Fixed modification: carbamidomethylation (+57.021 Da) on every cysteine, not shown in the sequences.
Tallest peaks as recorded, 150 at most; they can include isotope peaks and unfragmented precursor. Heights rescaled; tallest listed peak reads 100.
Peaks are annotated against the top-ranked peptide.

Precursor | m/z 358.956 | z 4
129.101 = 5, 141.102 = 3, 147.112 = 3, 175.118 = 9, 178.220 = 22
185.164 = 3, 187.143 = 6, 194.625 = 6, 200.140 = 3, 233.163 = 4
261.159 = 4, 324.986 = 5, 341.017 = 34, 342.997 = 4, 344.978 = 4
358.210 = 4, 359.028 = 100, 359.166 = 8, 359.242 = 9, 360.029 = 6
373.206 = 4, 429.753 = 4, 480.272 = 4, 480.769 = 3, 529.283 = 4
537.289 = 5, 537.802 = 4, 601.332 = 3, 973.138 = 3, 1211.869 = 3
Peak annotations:
| m/z | ion |
|---|---|
| 175.12 | y1 +R |
| 194.63 | y3++ +GR |
| 373.21 | y5++ +K[GG]D |
| 429.75 | y6++ +L |
| 480.27 | y7++ +T |
| 537.29 | y8++ +N |
| 261.16 | b2 +FI |
| 233.16 | a2 |
| 480.77 | y7++ isotope |
Match: FIVNTLK[GG]DGRR (confident, 99%)
Monoisotopic mass: 1431.7946 Da
Matched intensity: 15%
Cleavages seen: 7 of 10
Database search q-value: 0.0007
Protein's organism: Homo sapiens

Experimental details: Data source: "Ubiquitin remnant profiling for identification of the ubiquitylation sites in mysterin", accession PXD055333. Sampled organism(s): Homo sapiens. Experimental condition: strain: HEK293T; material: cells; extract: K-ε-GG ubiquitin remnant peptide enrichment. Peptides were generated by digestion with trypsin. Which instrument and fragmentation? Orbitrap Fusion Lumos and HCD.